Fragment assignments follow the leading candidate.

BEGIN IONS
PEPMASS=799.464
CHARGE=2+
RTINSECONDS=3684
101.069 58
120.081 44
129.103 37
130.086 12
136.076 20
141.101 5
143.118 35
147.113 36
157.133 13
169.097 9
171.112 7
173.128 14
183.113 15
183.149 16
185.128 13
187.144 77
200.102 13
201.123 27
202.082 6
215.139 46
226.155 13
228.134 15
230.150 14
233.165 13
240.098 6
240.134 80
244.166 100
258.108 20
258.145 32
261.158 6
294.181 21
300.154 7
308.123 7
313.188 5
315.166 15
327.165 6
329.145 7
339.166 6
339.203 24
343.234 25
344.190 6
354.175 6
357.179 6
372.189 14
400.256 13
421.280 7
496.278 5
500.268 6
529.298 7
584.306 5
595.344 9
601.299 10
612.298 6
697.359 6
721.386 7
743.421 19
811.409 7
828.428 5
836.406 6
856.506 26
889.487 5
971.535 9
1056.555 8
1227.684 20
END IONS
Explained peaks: 147.113: y1, 244.166: y2, 343.234: y3, 400.256: y4, 529.298: y5, 743.421: y7, 856.506: y8, 1227.684: y12, 201.123: b2, 258.145: b3, 129.103: y1-H2O, 130.086: y1-NH3, 226.155: y2-H2O, 183.113: b2-H2O, 240.134: b3-H2O, 612.298: b7-NH3, 173.128: a2, 230.150: a3, 228.134: int GIG, 300.154: int IEG, 315.166: int SNI, 372.189: int IGSN
Putative peptide: ISGIGSNILTIEGVPK - 0.99
Modified residues: none; Monoisotopic mass: 1596.9087 Da; Bond coverage: 10 of 15; Protein match: UDP-N-acetylglucosamine 1-carboxyvinyltransferase (murA, A0A0B7GSU2); Position in protein: 205-220; Order not shown by the fragments: I1-S2, G5-I8, T10-I11

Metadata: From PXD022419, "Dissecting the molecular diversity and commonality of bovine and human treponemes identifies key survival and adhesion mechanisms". Conditions of this sample: material: cell pellet. Proteolytic enzyme: trypsin. For these measurements the instrument was Q Exactive.